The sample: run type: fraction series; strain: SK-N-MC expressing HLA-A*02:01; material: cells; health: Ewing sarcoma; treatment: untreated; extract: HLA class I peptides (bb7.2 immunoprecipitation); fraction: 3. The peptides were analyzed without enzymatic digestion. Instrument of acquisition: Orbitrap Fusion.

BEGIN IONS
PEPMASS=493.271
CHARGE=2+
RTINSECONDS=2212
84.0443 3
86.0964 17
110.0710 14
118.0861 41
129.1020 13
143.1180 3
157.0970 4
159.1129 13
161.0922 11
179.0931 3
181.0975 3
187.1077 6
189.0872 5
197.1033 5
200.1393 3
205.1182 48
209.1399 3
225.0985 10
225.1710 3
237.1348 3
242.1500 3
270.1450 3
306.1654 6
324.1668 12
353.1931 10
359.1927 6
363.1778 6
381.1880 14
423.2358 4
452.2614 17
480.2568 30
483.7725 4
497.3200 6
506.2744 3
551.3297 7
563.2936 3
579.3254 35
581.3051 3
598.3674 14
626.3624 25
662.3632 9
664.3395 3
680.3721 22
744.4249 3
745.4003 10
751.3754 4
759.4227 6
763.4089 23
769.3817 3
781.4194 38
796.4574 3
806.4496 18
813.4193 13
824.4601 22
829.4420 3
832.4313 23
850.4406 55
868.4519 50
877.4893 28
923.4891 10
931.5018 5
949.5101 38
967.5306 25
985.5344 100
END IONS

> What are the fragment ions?
y1 +V at 118.0861, y2 +S at 205.1182, y3 +T at 306.1654, y8 at 829.4420, b2 +GV at 157.0970, b4 +SH at 381.1880, b5 +V at 480.2568, b6 +V at 579.3254, b7 +T at 680.3721, b8 +T at 781.4194, b9 +S at 868.4519, y2-H2O at 187.1077, b4-H2O at 363.1778, b7-H2O at 662.3632, b8-H2O at 763.4089, b9-H2O at 850.4406, a2 at 129.1020, a4 at 353.1931, a5 at 452.2614, a6 at 551.3297, p at 985.5344, int. TS at 189.0872, int. SH-CO at 197.1033, int. HV-CO at 209.1399, int. SH at 225.0985, int. HV at 237.1348, int. VSH at 324.1668, int. VSHV at 423.2358, Imm-H at 110.0710

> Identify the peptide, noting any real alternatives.
GVSHVVTTSV [confident]
Apparently also in the isolation window: RIINEPTAA (2+), giving y2 at 161.0922, y4 at 359.1927, b4 at 497.3200, b5 at 626.3624, b7 at 824.4601